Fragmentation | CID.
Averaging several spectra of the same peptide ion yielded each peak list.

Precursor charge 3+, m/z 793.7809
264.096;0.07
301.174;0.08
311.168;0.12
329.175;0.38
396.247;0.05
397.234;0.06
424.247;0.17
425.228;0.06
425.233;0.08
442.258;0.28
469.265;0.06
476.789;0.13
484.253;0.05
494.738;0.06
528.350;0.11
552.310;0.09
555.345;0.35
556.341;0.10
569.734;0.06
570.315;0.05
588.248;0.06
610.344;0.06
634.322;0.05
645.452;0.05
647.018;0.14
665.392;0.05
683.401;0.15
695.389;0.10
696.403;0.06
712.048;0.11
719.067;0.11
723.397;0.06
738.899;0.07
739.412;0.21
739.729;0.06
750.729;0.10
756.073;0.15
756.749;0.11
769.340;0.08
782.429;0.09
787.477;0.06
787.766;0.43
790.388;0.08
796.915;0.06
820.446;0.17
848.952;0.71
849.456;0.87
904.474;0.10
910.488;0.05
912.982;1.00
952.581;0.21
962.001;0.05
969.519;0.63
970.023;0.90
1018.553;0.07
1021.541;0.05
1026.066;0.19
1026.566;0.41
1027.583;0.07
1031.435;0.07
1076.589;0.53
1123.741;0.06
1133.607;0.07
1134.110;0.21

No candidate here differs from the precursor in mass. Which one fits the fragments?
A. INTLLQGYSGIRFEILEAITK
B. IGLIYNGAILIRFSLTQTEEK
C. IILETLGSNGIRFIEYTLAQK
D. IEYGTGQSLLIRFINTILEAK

Option A. b and y ion matches: 16 for A, 3 for B, 5 for C and 1 for D.

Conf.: confident, 99%
Peak identities: 912.982 y16(2+), 970.023 y17(2+) isotope, 849.456 y15(2+) isotope, 848.952 y15(2+), 969.519 y17(2+), 1076.589 y19(2+), 787.766 precursor-H2O(3+), 1026.566 y18(2+) isotope, 329.175 b3, 555.345 b5, 442.258 b4, 1026.066 y18(2+), 820.446 y14(2+), 424.247 b4-H2O, 683.401 b6, 756.073 y20(3+), 311.168 b3-H2O, 904.474 y16-NH3(2+), 695.389 y12(2+), 556.341 b5 isotope, 425.233 b4-NH3, 738.899 y13(2+), 1133.607 y20(2+), 610.344 y10(2+), 787.477 y7, 796.915 b14(2+), 723.397 b7-NH3, 665.392 b6-H2O